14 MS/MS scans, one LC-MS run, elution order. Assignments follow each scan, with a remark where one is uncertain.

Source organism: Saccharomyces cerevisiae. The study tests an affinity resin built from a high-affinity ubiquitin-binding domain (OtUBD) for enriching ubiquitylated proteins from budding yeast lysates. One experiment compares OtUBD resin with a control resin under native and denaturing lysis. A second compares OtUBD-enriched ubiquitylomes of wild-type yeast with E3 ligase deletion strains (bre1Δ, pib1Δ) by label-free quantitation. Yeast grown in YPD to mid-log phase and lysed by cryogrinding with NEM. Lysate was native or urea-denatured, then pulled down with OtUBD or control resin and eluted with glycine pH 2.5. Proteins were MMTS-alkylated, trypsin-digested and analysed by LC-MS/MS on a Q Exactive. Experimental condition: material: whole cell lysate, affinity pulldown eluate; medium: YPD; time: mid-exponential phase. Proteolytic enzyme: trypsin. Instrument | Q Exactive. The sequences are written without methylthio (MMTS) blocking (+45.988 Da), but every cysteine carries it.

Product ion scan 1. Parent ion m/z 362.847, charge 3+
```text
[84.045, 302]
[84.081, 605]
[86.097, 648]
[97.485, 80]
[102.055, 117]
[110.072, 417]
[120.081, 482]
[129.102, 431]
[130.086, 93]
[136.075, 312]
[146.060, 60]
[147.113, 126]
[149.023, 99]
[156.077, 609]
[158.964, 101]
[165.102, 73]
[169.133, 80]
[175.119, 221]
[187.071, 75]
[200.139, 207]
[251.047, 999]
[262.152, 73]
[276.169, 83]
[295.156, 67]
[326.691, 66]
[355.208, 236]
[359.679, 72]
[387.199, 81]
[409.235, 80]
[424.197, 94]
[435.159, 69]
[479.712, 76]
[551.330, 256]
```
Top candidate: M(ox)TGETPVAKH 90%
Modifications: oxidation on M1 | Chemical formula: C45H75N13O16S
Explained peaks: imm(E-H2O) (84.045), imm(K-NH3) (84.081), imm(E) (102.055), imm(H) (110.072), y1+ (156.077), y5++ (276.169), y6++ (326.691), y3+ (355.208), b4+ (435.159), y5+ (551.330)

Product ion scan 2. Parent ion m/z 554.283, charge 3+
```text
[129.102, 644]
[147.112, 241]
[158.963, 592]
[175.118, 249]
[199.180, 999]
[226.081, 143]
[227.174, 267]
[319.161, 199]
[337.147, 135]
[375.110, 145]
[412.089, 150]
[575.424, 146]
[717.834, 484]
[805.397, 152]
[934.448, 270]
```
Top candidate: LIEENKETQKEGDK 90%
Modifications: none | Chemical formula: C69H117N19O28
Explained peaks: y1-H2O+ (129.102), y1+ (147.112), a2+ (199.180), b2+ (227.174), y3+ (319.161), y12++ (717.834), y7+ (805.397), y8+ (934.448)

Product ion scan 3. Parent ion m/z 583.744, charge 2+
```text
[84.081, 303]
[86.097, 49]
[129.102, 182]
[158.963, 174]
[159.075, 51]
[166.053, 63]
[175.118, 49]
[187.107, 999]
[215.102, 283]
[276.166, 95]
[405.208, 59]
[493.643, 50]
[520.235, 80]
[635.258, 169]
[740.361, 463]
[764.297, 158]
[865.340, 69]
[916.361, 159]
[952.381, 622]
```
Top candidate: DVSTEDDETR 99%
Modifications: none | Chemical formula: C44H71N13O24
Explained peaks: y1+ (175.118), a2+ (187.107), b2+ (215.102), y2+ (276.166), y3+ (405.208), y4+ (520.235), y5+ (635.258), y6+ (764.297), y8+ (952.381)

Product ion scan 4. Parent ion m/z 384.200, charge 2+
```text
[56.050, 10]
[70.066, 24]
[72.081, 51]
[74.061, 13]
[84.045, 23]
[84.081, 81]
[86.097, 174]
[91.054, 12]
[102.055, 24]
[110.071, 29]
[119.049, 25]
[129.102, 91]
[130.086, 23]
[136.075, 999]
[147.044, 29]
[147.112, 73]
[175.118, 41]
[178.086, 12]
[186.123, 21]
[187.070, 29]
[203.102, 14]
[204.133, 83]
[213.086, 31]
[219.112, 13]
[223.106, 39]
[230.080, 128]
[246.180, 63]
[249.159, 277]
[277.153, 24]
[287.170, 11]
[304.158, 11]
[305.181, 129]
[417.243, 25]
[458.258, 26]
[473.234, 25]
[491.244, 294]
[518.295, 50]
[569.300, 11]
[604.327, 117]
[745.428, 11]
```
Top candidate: YLGETGK 99%
Modifications: none | Chemical formula: C34H54N8O12
Explained peaks: imm(T) (74.061), imm(E-H2O) (84.045), imm(K-NH3) (84.081), imm(L/I) (86.097), imm(E) (102.055), y1-H2O+ (129.102), y1-NH3+ (130.086), imm(Y) (136.075), y1+ (147.112), y2-H2O+ (186.123), internal GE (187.070), y2+ (204.133), a2+ (249.159), b2+ (277.153), y3-H2O+ (287.170), y3+ (305.181), y5-H2O+ (473.234), y5+ (491.244), y6+ (604.327)

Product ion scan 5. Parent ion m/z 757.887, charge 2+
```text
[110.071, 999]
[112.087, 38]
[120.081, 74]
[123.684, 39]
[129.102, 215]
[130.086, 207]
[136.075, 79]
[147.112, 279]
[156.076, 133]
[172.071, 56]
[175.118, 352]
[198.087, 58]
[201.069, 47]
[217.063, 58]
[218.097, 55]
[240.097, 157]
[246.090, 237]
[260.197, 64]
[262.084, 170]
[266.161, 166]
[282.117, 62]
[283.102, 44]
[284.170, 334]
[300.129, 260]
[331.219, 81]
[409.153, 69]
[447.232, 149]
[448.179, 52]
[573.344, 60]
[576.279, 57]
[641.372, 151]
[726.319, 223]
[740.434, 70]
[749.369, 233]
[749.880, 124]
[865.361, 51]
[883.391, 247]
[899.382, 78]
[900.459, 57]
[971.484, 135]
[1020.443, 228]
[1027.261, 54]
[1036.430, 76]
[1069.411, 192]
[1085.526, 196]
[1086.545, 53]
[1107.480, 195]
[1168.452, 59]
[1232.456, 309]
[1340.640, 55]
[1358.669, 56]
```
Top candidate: GNQLNANTELERR 90%
Modifications: none | Chemical formula: C60H103N23O23
Explained peaks: imm(R-NH3) (112.087), b2+ (172.071), y1+ (175.118), b3-H2O+ (282.117), b3-NH3+ (283.102), b3+ (300.129), y2+ (331.219), y4+ (573.344), prec-NH3++ (749.369), y7-NH3+ (900.459), y8-NH3+ (971.484), y9-NH3+ (1085.526), b12+ (1340.640)

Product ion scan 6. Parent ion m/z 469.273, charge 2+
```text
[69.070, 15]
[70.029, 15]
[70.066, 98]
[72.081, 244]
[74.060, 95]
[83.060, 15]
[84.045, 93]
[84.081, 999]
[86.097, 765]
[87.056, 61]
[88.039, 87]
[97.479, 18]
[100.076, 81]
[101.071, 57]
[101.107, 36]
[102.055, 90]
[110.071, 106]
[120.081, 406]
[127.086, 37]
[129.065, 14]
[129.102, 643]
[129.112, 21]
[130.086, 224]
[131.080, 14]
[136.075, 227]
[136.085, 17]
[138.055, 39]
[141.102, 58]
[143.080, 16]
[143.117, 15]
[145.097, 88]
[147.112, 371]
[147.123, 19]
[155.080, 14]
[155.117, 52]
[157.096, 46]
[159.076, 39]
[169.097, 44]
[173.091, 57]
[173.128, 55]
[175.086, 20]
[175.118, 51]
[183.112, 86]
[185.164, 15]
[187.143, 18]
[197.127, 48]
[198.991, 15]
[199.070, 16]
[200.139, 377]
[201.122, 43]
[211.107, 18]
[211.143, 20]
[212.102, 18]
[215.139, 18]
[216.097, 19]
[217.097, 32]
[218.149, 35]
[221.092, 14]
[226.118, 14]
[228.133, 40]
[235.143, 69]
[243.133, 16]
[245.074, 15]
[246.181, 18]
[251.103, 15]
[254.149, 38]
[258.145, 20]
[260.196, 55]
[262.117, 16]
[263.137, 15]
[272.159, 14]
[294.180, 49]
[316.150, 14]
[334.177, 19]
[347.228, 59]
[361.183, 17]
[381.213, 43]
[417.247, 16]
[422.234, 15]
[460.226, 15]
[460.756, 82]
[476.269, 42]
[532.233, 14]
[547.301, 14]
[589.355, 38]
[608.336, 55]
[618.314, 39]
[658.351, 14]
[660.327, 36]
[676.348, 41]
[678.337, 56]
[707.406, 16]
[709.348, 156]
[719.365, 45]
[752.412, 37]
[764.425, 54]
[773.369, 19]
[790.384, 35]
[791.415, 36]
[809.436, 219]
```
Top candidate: KGYIESLK 99%
Modifications: none | Chemical formula: C43H72N10O13
Explained peaks: imm(E-H2O) (84.045), imm(K-NH3) (84.081), imm(L/I) (86.097), a1+ (101.107), imm(E) (102.055), y1-H2O+ (129.102), y1-NH3+ (130.086), imm(Y) (136.075), y1+ (147.112), b2-NH3+ (169.097), y2+ (260.196), internal GYI (334.177), y3+ (347.228), prec-NH3++ (460.756), y4+ (476.269), y5+ (589.355), b6-H2O+ (660.327), b6+ (678.337), y6+ (752.412), y7+ (809.436)

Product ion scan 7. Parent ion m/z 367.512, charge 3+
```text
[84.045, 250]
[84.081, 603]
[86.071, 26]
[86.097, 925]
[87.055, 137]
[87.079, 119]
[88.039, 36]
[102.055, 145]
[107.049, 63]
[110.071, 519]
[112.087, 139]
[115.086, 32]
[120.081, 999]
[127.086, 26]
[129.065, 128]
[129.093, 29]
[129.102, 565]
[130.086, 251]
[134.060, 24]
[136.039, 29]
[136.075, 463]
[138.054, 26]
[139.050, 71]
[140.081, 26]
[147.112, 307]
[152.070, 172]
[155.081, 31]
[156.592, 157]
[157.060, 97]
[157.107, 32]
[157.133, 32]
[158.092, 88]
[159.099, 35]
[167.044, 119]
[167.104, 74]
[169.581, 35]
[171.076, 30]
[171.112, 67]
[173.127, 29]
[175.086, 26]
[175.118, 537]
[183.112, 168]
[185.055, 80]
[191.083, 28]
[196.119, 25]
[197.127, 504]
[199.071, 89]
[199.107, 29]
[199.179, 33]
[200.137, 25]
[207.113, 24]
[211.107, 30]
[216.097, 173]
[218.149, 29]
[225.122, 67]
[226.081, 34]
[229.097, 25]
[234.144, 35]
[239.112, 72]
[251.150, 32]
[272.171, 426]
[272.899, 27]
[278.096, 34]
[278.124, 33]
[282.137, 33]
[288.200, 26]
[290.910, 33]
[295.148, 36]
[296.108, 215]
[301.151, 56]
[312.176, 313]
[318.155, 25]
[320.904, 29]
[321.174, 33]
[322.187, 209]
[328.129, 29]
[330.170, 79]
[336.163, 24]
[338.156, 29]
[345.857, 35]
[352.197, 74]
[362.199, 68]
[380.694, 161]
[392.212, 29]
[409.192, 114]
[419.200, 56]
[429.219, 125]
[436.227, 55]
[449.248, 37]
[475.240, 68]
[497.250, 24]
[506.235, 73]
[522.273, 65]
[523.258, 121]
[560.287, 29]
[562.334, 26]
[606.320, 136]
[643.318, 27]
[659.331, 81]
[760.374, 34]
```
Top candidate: NEPTHIICK 99%
Modifications: only the fixed ones | Chemical formula: C46H77N13O14S2
Explained peaks: imm(E-H2O) (84.045), imm(K-NH3) (84.081), imm(L/I) (86.097), a1+ (87.055), imm(E) (102.055), imm(H) (110.071), y1-H2O+ (129.102), y1-NH3+ (130.086), y1+ (147.112), a2+ (216.097), b2-H2O+ (226.081), y2-H2O+ (278.096), y2+ (296.108), internal PTH-H2O (318.155), y5++ (330.170), internal PTH (336.163), b6-NH3++ (338.156), internal THI (352.197), y6++ (380.694), y3+ (409.192), y7++ (429.219), internal PTHI (449.248), y4+ (522.273), internal PTHII (562.334), y5+ (659.331), y6+ (760.374)

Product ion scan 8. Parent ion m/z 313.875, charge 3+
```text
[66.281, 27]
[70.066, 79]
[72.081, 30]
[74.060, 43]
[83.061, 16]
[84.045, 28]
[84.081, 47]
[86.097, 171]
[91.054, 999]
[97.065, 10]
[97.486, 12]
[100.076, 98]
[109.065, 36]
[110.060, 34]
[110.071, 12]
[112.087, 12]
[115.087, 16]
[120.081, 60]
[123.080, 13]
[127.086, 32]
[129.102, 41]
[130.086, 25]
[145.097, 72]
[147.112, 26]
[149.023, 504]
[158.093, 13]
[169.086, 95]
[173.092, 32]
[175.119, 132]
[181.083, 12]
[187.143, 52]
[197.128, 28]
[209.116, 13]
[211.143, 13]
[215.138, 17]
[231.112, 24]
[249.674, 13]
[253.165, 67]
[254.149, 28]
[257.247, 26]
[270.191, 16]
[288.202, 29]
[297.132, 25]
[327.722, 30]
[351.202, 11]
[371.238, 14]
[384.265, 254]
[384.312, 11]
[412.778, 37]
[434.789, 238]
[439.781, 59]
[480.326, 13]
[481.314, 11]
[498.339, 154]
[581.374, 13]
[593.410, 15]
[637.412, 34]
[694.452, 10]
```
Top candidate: ATLRPLLR 99%
Modifications: none | Chemical formula: C42H78N14O10
Explained peaks: imm(P) (70.066), imm(T) (74.060), imm(L/I) (86.097), imm(R-NH3) (112.087), a2+ (145.097), y1-NH3+ (158.093), b2+ (173.092), y1+ (175.119), y4++ (249.674), y2-H2O+ (270.191), y2+ (288.202), y5++ (327.722), internal TLR (371.238), y6++ (384.265), y7++ (434.789), y4-H2O+ (480.326), y4-NH3+ (481.314), y4+ (498.339), y5-NH3+ (637.412)

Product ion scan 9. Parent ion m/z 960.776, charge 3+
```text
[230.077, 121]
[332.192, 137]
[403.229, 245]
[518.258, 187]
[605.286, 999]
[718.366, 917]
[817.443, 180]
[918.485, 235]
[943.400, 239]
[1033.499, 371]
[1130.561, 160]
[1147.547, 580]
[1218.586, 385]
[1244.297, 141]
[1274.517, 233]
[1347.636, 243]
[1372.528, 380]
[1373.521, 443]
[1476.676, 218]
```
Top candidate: QNKFDNSIDDNIEEANDTVISDANAK 90%
Modifications: none | Chemical formula: C118H186N34O50
Explained peaks: internal DN (230.077), y3+ (332.192), y4+ (403.229), y5+ (518.258), y6+ (605.286), y7+ (718.366), y8+ (817.443), y9+ (918.485), y10+ (1033.499), y11+ (1147.547), y12+ (1218.586), b11-NH3+ (1274.517), y13+ (1347.636), y14+ (1476.676)

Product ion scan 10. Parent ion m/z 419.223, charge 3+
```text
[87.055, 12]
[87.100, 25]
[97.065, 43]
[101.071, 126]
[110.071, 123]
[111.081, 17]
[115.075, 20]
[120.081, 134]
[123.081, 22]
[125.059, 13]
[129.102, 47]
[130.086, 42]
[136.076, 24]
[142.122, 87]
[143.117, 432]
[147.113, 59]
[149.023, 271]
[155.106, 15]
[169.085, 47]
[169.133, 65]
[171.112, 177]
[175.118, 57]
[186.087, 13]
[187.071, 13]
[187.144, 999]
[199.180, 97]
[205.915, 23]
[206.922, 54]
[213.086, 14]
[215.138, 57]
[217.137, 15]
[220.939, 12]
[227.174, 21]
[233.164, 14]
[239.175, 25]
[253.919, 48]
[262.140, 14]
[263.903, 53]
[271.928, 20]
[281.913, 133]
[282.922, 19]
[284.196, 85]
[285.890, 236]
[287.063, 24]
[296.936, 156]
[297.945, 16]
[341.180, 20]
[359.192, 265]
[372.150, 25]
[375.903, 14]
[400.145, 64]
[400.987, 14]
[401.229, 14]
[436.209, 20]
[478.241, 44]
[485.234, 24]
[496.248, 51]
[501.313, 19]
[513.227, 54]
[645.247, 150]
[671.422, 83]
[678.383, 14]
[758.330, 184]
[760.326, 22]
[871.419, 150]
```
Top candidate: TIGLLLCHPDK 99%
Modifications: only the fixed ones | Chemical formula: C55H94N14O15S2
Explained peaks: imm(H) (110.071), y1-H2O+ (129.102), y1-NH3+ (130.086), internal IG-CO (143.117), y1+ (147.113), internal IG (171.112), a2+ (187.144), internal LL-CO (199.180), internal PD (213.086), b2+ (215.138), internal LL (227.174), y2+ (262.140), internal IGL (284.196), internal CH (287.063), y3-H2O+ (341.180), y3+ (359.192), internal LCH (400.145), y7++ (436.209), y4-H2O+ (478.241), y4+ (496.248), internal LLCH (513.227), y5+ (645.247), y6+ (758.330), y7+ (871.419)

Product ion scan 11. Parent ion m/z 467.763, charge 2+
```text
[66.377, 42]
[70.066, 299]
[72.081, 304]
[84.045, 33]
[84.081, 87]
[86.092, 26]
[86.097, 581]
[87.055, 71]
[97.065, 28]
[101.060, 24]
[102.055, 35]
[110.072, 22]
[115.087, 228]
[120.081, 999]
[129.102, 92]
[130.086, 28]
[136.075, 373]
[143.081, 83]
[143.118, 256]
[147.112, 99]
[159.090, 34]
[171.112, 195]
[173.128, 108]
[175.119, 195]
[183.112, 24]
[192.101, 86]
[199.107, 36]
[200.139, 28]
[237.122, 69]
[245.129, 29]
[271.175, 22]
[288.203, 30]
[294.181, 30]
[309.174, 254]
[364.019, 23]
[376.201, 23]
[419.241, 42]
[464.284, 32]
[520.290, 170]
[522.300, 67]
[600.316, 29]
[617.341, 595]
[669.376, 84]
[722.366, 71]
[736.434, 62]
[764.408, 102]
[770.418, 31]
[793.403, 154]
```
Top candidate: GLFPTMIR 50%; else GLFPTMLR 50%
Explained peaks for the first candidate: imm(P) (70.066), imm(L/I) (86.097), imm(F) (120.081), a2+ (143.118), b2+ (171.112), y1+ (175.119), internal PT (199.107), internal FP (245.129), y2-NH3+ (271.175), y2+ (288.203), y5++ (309.174), y3+ (419.241), y4+ (520.290), y5-NH3+ (600.316), y5+ (617.341), y6+ (764.408)

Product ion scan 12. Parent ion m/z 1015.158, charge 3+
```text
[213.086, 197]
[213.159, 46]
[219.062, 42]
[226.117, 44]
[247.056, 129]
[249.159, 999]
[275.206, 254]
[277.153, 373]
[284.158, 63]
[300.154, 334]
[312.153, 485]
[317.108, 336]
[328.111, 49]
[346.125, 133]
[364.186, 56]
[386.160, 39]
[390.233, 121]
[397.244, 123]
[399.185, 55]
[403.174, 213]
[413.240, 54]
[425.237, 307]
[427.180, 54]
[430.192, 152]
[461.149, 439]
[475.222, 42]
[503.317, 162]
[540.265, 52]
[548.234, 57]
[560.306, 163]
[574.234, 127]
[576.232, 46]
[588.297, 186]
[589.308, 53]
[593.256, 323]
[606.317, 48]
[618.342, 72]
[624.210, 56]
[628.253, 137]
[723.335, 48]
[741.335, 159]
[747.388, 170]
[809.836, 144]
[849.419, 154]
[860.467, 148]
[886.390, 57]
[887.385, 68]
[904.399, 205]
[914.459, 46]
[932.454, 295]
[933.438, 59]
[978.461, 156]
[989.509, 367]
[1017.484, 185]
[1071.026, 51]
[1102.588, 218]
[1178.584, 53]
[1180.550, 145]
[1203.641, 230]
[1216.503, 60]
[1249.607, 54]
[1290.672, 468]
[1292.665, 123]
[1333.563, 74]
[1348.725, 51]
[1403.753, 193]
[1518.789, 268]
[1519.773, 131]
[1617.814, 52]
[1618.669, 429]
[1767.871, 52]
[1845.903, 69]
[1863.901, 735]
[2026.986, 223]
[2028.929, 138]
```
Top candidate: YLSNDPDVIYPCVDLSTIEIEDIDKK 99%
Modifications: only the fixed ones | Chemical formula: C134H211N29O47S2
Explained peaks: internal DP (213.086), internal VI (213.159), internal PC-CO (219.062), internal PC (247.056), a2+ (249.159), y2+ (275.206), b2+ (277.153), internal PDV (312.153), internal SND (317.108), internal DPD (328.111), internal PCV (346.125), b3+ (364.186), y3+ (390.233), internal PDVI (425.237), internal DPDV (427.180), internal LSND (430.192), internal PCVD (461.149), y4+ (503.317), internal PCVDL (574.234), b5-NH3+ (576.232), internal PDVIY (588.297), b5+ (593.256), y5+ (618.342), y6+ (747.388), y7+ (860.467), b8-H2O+ (886.390), b8+ (904.399), y16++ (932.454), y8+ (989.509), b9+ (1017.484), y9+ (1102.588), b10+ (1180.550), y10+ (1203.641), y11+ (1290.672), y12+ (1403.753), y13+ (1518.789), y16-H2O+ (1845.903), y16+ (1863.901)

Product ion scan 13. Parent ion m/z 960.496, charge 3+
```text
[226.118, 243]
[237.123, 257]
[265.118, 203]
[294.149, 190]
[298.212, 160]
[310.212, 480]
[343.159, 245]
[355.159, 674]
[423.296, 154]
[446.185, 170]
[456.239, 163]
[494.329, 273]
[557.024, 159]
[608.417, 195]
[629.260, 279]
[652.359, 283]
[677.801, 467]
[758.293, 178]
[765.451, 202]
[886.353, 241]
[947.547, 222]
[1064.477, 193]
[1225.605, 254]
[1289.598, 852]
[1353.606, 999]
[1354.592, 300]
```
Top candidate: AILPVILNDLVTYTPQEIQETSM(ox)M(ox)K 90%
Modifications: oxidation on M23 and oxidation on M24 | Chemical formula: C127H211N29O42S2
Explained peaks: y2+ (294.149), b3+ (298.212), internal LPV (310.212), internal LND (343.159), internal PQE (355.159), internal ILPV (423.296), internal QETS (446.185), internal ILND (456.239), b5+ (494.329), y5+ (629.260), internal PVILND (652.359), y6+ (758.293), y7+ (886.353), y11-CH4SO+ (1289.598), y11+ (1353.606)

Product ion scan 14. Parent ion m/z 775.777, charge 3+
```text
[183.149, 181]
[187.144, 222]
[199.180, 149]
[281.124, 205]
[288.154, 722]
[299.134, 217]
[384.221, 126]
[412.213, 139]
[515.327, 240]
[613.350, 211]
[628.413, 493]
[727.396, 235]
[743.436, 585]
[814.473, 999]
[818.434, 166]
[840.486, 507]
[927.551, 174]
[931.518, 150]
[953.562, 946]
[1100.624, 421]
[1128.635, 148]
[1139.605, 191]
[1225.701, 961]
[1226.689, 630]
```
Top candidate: KQELLDLIFPSNLADILVQR 99%
Modifications: none | Chemical formula: C106H177N27O31
Explained peaks: internal PSN-H2O (281.124), internal PSN (299.134), y4+ (515.327), y11++ (613.350), y5+ (628.413), b6+ (727.396), y6+ (743.436), y7+ (814.473), b7+ (840.486), y8+ (927.551), b8+ (953.562), b9+ (1100.624), y10+ (1128.635), y11+ (1225.701)